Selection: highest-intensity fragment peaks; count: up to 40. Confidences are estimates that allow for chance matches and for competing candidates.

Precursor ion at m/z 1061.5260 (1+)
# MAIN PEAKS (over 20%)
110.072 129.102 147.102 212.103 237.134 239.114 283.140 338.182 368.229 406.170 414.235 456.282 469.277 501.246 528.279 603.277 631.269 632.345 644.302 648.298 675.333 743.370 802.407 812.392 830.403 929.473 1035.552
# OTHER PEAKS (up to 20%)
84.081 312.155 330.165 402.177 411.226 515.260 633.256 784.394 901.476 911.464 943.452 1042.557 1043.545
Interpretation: LEYGANPNAL (0.60); alternatively SWLDQVTVN (0.05)
Measured neutral mass: 1060.519 Da
Assigned peaks, taking the likeliest candidate: 414.235 y4, 528.279 y5, 631.269 b6-NH3, 648.298 b6

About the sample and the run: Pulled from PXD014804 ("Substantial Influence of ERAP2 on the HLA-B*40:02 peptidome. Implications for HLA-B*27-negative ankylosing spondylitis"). Sample from Homo sapiens. HLA class I peptides immunopurified from 1x10^9 cells with W6/32 antibody, eluted with 1% TFA, 5 kDa filtered; Reprosil C18-Aqua capillary column, 180 min 7-40% acetonitrile gradient, Q Exactive Plus data-dependent MS/MS. Conditions of this sample: strain: HMy2.C1R transfected with HLA-B*40:02; material: B lymphoblastoid cells; extract: HLA class I-bound peptides (W6/32 immunoaffinity, acid elution). Which protease was used? None; the peptides were measured undigested. Fragmented by HCD.